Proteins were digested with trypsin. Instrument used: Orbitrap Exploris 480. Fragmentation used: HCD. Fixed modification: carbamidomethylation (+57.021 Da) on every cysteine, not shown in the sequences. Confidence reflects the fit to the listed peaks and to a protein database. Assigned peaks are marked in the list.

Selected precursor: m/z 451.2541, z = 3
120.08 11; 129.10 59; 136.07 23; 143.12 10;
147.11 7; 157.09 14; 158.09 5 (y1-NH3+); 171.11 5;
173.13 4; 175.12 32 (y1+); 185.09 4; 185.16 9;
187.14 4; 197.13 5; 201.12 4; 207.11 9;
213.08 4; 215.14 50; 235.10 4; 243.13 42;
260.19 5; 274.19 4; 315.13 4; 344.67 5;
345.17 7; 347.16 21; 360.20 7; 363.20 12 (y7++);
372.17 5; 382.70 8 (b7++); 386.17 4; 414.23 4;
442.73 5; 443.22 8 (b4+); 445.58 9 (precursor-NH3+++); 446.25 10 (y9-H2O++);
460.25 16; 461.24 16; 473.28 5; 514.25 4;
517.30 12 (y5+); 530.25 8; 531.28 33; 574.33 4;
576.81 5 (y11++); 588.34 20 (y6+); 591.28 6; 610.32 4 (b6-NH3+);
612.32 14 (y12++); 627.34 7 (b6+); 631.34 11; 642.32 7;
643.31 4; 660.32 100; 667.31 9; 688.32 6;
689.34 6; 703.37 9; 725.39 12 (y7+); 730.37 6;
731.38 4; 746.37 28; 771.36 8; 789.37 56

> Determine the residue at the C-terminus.
Arginine, R.

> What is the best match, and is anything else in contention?
KADQALHAATGLR, probability 99%